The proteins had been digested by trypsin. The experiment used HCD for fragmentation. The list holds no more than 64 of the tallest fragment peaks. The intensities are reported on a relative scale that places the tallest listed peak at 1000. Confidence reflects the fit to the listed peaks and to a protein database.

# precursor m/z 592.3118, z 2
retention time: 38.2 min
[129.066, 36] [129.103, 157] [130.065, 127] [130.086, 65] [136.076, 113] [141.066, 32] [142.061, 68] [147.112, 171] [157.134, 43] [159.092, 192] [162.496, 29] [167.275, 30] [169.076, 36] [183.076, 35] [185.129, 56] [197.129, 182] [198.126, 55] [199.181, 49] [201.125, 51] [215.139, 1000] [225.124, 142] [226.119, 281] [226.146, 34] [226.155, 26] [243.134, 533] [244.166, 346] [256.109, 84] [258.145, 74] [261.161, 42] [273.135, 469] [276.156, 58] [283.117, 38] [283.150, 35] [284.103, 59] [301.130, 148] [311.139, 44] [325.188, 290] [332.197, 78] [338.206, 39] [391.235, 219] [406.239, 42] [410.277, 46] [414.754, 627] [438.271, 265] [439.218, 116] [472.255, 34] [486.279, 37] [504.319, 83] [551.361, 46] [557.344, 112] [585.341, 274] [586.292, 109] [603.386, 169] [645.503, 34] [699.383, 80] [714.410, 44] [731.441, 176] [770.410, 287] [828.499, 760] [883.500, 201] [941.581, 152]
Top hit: NWIAIFYEK (confidence 99%)
Modified residues: none | Elemental formula: C59H82N12O14 | Error: +1.4 ppm | Backbone bonds with an ion: 7 of 8 | Neutral mass: 1182.609 Da
Peak assignments: y1-H2O (129.103); y1-NH3 (130.086); Y immonium (136.076); y1 (147.112); W immonium (159.092); y2-H2O (258.145); a2 (273.135); y2 (276.156); b2-H2O (283.117); b2-NH3 (284.103); b2 (301.130); int(AIF) (332.197); y3 (439.218); y4 (586.292); y5 (699.383); y6 (770.410); y7 (883.500)
Another precursor seems to contribute: EILPQVLFPK (2+, m/z 592.36): b2 (243.134); y2 (244.166); y3 (391.235); y4 (504.319); y5 (603.386); y6 (731.441); y7 (828.499); y8 (941.581)